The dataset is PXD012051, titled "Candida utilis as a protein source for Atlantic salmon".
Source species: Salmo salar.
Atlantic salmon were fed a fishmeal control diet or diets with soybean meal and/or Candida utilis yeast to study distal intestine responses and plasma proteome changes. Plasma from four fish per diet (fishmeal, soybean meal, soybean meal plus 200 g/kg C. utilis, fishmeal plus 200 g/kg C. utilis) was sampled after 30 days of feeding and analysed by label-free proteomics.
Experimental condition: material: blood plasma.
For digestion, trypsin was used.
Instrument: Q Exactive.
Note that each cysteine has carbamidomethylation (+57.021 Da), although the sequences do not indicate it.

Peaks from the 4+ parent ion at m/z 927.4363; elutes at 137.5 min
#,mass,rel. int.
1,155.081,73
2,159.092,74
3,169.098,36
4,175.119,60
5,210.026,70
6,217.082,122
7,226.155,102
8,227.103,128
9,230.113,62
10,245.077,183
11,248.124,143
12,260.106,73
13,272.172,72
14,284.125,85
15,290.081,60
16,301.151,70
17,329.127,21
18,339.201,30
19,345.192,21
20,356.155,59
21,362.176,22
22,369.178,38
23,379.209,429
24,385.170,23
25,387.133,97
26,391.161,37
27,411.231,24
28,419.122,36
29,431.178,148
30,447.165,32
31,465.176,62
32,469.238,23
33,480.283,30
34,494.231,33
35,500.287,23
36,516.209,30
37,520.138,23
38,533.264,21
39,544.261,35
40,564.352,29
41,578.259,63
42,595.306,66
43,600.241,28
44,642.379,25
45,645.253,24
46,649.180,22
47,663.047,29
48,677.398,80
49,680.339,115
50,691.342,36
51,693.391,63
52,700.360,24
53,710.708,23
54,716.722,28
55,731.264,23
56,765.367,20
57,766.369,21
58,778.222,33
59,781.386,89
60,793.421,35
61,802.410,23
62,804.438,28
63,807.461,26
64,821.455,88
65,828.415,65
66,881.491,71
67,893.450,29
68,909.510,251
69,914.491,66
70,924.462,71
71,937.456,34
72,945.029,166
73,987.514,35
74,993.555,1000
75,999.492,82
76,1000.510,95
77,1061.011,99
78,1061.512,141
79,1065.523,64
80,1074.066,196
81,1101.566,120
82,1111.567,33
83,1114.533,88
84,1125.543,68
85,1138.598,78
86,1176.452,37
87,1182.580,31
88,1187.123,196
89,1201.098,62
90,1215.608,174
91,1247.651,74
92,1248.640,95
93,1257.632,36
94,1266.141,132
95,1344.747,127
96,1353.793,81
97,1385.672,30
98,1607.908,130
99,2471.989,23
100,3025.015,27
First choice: no confident match